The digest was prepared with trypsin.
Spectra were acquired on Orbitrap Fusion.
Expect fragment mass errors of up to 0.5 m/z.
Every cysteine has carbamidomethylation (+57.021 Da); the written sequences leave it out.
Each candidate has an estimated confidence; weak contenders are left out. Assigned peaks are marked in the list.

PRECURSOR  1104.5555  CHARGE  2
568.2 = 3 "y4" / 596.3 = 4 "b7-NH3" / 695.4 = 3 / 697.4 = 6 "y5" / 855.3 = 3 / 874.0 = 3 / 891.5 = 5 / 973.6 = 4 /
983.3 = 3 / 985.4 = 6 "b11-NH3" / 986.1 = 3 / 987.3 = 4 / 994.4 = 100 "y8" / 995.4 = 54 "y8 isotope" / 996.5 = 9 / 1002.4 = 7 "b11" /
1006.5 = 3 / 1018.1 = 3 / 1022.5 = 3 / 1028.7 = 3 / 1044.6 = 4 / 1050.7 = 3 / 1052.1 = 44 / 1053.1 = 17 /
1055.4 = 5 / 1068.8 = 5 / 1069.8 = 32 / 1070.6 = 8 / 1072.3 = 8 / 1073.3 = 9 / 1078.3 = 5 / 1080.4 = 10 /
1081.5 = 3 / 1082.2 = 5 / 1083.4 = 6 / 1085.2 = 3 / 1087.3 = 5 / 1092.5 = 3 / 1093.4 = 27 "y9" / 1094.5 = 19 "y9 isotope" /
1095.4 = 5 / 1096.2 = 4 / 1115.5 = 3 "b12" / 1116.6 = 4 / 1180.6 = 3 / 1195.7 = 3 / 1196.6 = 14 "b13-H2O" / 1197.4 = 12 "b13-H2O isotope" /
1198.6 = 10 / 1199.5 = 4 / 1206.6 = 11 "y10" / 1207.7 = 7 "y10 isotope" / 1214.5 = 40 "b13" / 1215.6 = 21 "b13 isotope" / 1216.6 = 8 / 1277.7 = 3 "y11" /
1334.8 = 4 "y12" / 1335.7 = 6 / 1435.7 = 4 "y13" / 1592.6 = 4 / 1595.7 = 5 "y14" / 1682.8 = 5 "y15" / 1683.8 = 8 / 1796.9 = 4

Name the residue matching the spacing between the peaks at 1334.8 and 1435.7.
With a residue mass of 101.0, threonine (T) matches the gap of 100.9.

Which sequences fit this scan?
GIGANLSCTGAIVPTVETYER [near certain]

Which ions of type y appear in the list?
y4, y5, y8, y9, y10, y11, y12, y13, y14 and y15.

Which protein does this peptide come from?
Alanine racemase (B2M23_14200, A0AAC9QVW3), residues 154 to 174 (other genes whose proteins hold it: 2).